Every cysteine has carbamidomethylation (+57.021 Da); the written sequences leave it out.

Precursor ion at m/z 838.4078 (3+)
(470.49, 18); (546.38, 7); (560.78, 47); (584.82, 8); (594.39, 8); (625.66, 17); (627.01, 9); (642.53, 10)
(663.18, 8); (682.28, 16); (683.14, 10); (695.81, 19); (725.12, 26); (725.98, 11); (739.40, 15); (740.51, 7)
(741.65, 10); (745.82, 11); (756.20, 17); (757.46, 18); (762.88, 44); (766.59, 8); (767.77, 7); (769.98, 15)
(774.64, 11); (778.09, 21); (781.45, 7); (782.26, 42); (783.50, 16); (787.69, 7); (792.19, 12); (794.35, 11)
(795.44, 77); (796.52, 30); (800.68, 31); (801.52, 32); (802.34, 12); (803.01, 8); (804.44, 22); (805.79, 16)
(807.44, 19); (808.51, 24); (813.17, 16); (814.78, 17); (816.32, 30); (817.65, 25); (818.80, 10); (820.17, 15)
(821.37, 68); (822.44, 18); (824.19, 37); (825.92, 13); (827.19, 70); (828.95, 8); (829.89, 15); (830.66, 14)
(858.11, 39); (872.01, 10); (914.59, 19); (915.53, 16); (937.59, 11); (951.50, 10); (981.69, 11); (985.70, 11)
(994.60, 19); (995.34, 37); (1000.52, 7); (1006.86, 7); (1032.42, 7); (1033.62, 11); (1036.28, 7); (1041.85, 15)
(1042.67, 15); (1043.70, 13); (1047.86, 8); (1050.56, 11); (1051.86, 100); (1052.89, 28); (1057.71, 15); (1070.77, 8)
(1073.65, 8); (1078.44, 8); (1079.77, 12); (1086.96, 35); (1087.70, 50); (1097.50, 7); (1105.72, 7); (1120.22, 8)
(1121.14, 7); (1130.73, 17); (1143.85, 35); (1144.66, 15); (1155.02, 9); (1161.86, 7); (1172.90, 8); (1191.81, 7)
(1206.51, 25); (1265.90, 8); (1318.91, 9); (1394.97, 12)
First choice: INLANCISHQIEPANREFCAR
Certainty: near certain
Also possible: nothing close
PTMs: only the fixed ones; Mass error: -1.9 ppm; Intensity explained: 23%; Cleavages seen: 11 of 20; Organism: Mus musculus; Measured neutral mass: 2512.202 Da; Residues the ladder does not order: H9-I11, P13-R16, E17-R21
Peak assignments: 560.78 y9++ | 625.66 y10++ | 682.28 y5+ | 745.82 y12++ or b13++ | 762.88 y19+++ | 800.68 y20+++ | 814.78 y13++ | 858.11 y14++ | 914.59 y15++ | 994.60 y16++ | 1051.86 y17++ | 1086.96 y18++ | 1143.85 y19++

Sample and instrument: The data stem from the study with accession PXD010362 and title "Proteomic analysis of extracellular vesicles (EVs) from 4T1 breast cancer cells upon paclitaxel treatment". Species of origin: Mus musculus. Sample details: strain: 4T1; material: extracellular vesicles; treatment: paclitaxel; time: 72 h; medium: EV-depleted medium with 5% FBS. Run on LTQ Orbitrap Elite. Fragment tolerance: 0.5 m/z.